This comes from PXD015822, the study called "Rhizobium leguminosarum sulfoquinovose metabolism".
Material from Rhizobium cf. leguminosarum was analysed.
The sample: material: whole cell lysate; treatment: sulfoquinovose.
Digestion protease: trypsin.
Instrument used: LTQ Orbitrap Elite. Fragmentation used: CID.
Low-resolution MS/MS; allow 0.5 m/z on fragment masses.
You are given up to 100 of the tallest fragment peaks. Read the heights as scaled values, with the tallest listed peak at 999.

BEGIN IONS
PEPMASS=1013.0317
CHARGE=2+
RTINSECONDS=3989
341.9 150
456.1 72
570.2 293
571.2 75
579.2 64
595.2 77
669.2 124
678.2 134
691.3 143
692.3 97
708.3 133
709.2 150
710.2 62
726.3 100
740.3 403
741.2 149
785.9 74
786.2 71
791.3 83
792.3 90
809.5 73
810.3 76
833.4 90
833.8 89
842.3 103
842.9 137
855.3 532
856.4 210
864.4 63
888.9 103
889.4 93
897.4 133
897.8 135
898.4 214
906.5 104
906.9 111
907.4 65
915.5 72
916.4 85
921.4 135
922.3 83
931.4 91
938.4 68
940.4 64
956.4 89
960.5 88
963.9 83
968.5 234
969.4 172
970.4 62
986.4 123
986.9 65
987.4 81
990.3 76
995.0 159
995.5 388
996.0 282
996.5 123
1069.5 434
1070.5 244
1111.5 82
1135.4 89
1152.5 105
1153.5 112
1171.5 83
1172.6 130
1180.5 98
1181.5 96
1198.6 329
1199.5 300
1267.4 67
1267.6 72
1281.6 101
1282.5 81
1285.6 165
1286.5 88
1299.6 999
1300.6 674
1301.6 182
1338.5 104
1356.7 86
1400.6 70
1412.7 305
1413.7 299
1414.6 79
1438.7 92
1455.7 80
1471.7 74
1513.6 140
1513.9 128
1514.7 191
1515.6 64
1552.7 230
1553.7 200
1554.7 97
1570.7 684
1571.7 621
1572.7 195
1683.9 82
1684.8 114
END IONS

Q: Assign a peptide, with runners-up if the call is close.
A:
1) VNQIGTLTETLDAVNTAHK 0.99

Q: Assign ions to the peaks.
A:
m/z 456.1: y4
m/z 570.2: y5
m/z 669.2: y6
m/z 740.3: y7
m/z 855.3: y8
m/z 968.5: y9
m/z 1069.5: y10
m/z 1198.6: y11
m/z 1299.6: y12
m/z 1412.7: y13
m/z 1513.6: y14
m/z 1570.7: y15
m/z 785.9: y15^2+
m/z 1683.9: y16
m/z 906.5: y17^2+
m/z 726.3: b7
m/z 956.4: b9
m/z 1285.6: b12
m/z 1356.7: b13
m/z 1455.7: b14
m/z 1281.6: y12-18
m/z 595.2: b6-18
m/z 708.3: b7-18
m/z 809.5: b8-18
m/z 810.3: b8-17
m/z 938.4: b9-18
m/z 1152.5: b11-18
m/z 1153.5: b11-17
m/z 1267.6: b12-18
m/z 1438.7: b14-17
m/z 1552.7: b15-17 or y15-18
m/z 571.2: y5 13C
m/z 741.2: y7 13C
m/z 856.4: y8 13C
m/z 969.4: y9 13C
m/z 1070.5: y10 13C
m/z 1199.5: y11 13C
m/z 1286.5: b12 13C
m/z 1300.6: y12 13C
m/z 1413.7: y13 13C
m/z 1571.7: y15 13C

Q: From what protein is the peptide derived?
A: Enolase (eno, A0A4Q1TQI9, Rhizobium leguminosarum), residues 337 to 355; number of other genes with the same peptide: 1.

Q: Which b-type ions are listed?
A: b7, b9, b12, b13 and b14.